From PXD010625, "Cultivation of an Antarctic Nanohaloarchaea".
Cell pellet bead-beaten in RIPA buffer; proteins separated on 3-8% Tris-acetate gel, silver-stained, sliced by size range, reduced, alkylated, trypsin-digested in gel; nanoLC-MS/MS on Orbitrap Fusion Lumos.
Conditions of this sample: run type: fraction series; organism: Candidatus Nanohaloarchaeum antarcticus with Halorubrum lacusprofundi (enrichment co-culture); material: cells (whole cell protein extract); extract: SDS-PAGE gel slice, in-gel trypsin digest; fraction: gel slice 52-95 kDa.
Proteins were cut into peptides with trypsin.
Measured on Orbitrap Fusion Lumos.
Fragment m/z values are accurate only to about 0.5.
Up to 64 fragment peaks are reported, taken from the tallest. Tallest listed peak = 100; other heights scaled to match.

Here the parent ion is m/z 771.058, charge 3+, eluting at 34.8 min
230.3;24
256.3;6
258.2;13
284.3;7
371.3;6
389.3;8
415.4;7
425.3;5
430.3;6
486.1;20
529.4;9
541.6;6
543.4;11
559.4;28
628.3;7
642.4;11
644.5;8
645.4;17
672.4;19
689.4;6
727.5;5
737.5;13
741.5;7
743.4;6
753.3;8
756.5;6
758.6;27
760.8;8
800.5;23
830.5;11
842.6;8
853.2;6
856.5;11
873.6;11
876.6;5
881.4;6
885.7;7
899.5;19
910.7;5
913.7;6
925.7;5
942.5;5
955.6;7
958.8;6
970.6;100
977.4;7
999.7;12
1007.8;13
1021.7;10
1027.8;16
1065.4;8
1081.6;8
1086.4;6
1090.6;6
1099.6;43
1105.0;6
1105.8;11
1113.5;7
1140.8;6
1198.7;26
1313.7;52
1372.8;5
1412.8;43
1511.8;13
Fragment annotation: y3 +LHR (425.3); y5 +GY (645.4); y6 +I (758.6); y7 +D (873.6); y8 +P (970.6); y8^2 (486.1); y9 +E (1099.6); y10 +V (1198.7); y11 +D (1313.7); y12 +V (1412.8); y13 +V (1511.8); y13^2 (756.5); y16^2 +GEQ (913.7); y18^2 +LD (1027.8); b2 +(cam)-TV (258.2); b3 +L (371.3); b5 +DG (543.4); b6 +E (672.4); b7 +Q (800.5); b8 +V (899.5); b10 +VD (1113.5); y5-NH3 (628.3); y6-NH3 (741.5); y7-NH3 (856.5); y9-H2O (1081.6); b8-H2O (881.4); a2 (230.3); a6 (644.5)
Best match: (cam)-TVLDGEQVVDVEPDIGYLHR, 0.70